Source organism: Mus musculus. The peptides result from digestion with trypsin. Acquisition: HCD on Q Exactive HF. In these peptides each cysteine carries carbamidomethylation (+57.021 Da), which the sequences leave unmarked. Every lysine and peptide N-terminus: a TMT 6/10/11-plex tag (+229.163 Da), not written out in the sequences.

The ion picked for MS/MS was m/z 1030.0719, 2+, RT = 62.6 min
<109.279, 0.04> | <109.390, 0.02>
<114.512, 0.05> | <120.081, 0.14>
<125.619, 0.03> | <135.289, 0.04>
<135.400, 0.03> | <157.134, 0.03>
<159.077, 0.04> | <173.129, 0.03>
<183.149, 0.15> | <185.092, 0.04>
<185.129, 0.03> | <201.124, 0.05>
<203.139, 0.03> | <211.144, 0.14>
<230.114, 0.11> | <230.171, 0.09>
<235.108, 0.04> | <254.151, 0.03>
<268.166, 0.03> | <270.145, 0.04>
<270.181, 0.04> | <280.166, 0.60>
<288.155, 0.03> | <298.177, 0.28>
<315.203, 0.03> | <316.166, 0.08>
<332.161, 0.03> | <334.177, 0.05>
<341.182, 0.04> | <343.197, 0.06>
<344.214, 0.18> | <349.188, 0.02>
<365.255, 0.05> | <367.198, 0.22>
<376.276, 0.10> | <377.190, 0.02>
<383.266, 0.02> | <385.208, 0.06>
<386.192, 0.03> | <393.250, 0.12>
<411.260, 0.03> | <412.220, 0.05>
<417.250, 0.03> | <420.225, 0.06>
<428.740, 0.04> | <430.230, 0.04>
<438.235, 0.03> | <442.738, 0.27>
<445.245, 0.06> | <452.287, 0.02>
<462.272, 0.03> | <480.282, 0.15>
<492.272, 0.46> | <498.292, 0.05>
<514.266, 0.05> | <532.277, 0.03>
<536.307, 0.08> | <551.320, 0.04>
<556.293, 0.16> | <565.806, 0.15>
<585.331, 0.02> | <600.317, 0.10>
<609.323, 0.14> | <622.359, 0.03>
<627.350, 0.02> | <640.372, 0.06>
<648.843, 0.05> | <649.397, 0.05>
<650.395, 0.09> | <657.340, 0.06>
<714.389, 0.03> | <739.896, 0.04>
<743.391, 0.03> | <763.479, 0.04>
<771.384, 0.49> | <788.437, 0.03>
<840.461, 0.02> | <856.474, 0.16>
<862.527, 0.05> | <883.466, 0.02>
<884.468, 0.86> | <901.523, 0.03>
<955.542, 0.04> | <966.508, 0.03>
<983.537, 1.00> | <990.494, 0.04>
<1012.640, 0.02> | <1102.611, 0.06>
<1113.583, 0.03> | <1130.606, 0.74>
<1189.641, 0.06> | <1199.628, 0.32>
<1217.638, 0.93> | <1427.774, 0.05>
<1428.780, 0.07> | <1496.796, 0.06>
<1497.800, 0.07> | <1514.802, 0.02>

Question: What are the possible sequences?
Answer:
1) NPDTNIVFSPLSISAALA, very strong, 99%

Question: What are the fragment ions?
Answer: {"y2 +LA": 203.139, "b1 +N": 344.214, "b3 +PD": 556.293, "b4 +T": 657.340, "b5 +N": 771.384, "b6 +I": 884.468, "b7 +V": 983.537, "b8 +F": 1130.606, "b9 +S": 1217.638, "b11 +PL": 1427.774, "b12 +S": 1514.802, "y2-18": 185.129, "b7-17": 966.508, "b8-17": 1113.583, "b9-18": 1199.628, "b12-18": 1496.796, "a5": 743.391, "a6": 856.474, "a7": 955.542, "a8": 1102.611, "a9": 1189.641, "int SA": 159.077, "int LS-28": 173.129, "int PL-28": 183.149, "int SP": 185.092, "int LS": 201.124, "int PL": 211.144, "int SAA": 230.114, "int FS": 235.108, "int SIS-18": 270.145, "int SPL-18": 280.166, "int SIS": 288.155, "int SPL": 298.177, "int VFS-18": 316.166, "int FSP": 332.161, "int VFS": 334.177, "int ISAA": 343.197, "int SPLS": 385.208, "int PLSI": 411.260, "int FSPL": 445.245, "int PLSIS": 498.292, "Imm-F": 120.081, "cleaved tag": 230.171, "b11 M+1": 1428.780, "b12-18 M+1": 1497.800}

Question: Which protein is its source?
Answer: Serine protease inhibitor A3C (Serpina3c, P29621), residues 66 to 83 (shared; other genes: 1).